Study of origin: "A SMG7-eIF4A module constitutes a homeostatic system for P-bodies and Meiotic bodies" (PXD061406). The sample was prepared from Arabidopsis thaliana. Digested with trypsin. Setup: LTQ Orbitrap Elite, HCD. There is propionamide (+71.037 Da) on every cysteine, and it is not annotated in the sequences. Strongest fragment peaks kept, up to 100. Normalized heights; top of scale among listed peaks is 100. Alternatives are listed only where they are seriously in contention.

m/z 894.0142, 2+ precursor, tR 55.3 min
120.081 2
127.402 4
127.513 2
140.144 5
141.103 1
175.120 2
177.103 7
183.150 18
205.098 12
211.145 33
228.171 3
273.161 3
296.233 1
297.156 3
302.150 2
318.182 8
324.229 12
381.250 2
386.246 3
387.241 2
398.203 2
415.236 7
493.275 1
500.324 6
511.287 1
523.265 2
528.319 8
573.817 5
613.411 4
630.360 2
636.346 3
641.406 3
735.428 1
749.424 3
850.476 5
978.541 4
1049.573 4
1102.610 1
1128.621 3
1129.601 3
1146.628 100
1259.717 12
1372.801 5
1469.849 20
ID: GFLPLLPAQTILNFSR (firm)
PTMs: none
Monoisotopic mass: 1786.0141 Da
Precursor mass error: -0.2 ppm
Explained intensity: 91%
Backbone bonds with an ion: 12 of 15
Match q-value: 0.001
What each peak is:
175.120: y1
523.265: y4
636.346: y5
749.424: y6
850.476: y7
978.541: y8
1049.573: y9
1146.628: y10
573.817: y10²⁺
1259.717: y11
630.360: y11²⁺
1372.801: y12
1469.849: y13
735.428: y13²⁺
205.098: b2
318.182: b3
415.236: b4
528.319: b5
641.406: b6
1128.621: y10-H2O
1129.601: y10-NH3
177.103: a2
387.241: a4
500.324: a5
613.411: a6
183.150: int LP-CO
211.145: int LP
297.156: int PAQ
324.229: int LPL
398.203: int PAQT
511.287: int PAQTI
120.081: immonium F